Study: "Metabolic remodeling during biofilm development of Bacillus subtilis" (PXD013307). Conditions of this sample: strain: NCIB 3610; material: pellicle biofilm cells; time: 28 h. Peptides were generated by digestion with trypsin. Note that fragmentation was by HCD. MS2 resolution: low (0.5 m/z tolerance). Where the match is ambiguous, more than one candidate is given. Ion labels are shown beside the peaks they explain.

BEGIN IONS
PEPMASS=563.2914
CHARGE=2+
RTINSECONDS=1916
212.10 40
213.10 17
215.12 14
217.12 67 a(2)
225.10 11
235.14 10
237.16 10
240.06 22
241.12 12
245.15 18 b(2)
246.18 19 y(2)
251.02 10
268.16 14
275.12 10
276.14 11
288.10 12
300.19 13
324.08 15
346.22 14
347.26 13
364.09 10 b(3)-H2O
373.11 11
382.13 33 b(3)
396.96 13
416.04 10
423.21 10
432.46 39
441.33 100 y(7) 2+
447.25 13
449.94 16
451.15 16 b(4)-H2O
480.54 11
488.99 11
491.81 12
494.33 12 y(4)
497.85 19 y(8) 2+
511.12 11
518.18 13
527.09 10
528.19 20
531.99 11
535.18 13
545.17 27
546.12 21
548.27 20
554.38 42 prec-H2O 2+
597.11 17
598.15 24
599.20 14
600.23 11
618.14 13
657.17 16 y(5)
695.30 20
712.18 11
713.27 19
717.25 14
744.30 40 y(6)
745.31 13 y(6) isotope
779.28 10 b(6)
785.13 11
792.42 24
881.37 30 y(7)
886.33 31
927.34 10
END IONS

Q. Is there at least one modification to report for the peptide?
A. Nope.

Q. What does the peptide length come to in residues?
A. 9 residues long.

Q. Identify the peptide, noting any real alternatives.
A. MLHSYFTVK
Probability correct: 0.99

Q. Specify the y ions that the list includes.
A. y2, y4, y5, y6, y7 and y8.

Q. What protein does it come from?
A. IMPACT family member YvyE (yvyE, P32437), residues 1 to 9.

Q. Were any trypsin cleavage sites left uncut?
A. It has none.

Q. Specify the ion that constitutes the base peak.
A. Peak at m/z 441.33, assigned y(7) 2+: the last 7 residues (HSYFTVK), charge 2+.